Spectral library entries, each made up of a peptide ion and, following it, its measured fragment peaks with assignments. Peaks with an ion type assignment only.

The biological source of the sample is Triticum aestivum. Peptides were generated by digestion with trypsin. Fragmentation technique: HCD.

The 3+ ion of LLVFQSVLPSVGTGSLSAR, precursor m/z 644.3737
120.081 <100> imm(F)
129.103 <43> internal VG-28
157.098 <20> internal VG
167.082 <20> internal PS-18
175.120 <32> y1
185.092 <29> internal PS
199.181 <48> a2
227.176 <56> b2
326.244 <13> b3
516.282 <23> y11^2+
590.330 <45> y6
691.377 <23> y7
730.388 <23> y8-18
748.396 <96> y8
847.464 <19> y9
916.484 <14> y10-18
934.498 <19> y10
1013.537 <31> y11-18
1031.552 <49> y11
How sure: 90%

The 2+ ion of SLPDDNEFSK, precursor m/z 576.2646
120.081 <22> imm(F)
129.103 <31> y1-18
130.087 <15> y1-17
147.113 <24> y1
173.129 <100> a2
185.092 <10> internal PD-28
201.124 <15> b2
213.087 <7> internal PD
216.136 <4> y2-18
234.146 <13> y2
244.094 <4> internal NE
328.116 <7> internal PDD
381.215 <11> y3
442.156 <5> internal PDDN
467.206 <5> y8-18^2+
476.208 <46> y8^2+
510.259 <4> y4
571.200 <12> internal PDDNE
624.300 <9> y5
718.269 <6> internal PDDNEF
739.328 <18> y6
854.355 <45> y7
951.408 <38> y8
How sure: 99%

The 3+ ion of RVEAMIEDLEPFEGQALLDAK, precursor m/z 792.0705
120.081 <22> b2-17^2+
129.103 <19> y1-18
130.087 <7> y1-17
147.113 <14> y1
201.124 <14> y2-17
217.134 <27> internal PF-28
218.152 <17> y2
227.067 <5> internal ED-18
229.119 <6> internal VE
243.135 <6> internal IE
245.077 <8> internal ED
245.129 <16> internal PF
333.178 <10> y3
358.163 <8> internal IED
374.172 <11> internal EPF
446.263 <10> y4
587.298 <28> b5
594.818 <17> y11^2+
672.391 <6> a6
700.384 <26> b6
815.466 <25> y8
829.430 <15> b7
927.434 <6> b8-17
944.458 <100> b8
1057.537 <19> b9
1091.576 <15> y10
1158.585 <21> a10
1186.581 <51> b10
1188.621 <48> y11
How sure: 99%

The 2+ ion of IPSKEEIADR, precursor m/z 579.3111
157.097 <7> internal PS-28
175.120 <52> y1
183.150 <13> a2
185.093 <10> internal PS
211.145 <7> b2
216.135 <17> internal SK
313.189 <11> internal PSK
361.185 <10> y3
422.215 <7> y7-17^2+
430.729 <28> y7^2+
465.238 <6> y8-18^2+
513.768 <8> y9-18^2+
514.263 <7> y9-17^2+
522.771 <100> y9^2+
570.800 <10> precursor-17^2+
603.312 <26> y5
684.357 <5> b6
732.353 <59> y6
860.451 <28> y7
929.467 <6> y8-18
947.480 <67> y8
1044.538 <30> y9
How sure: 99%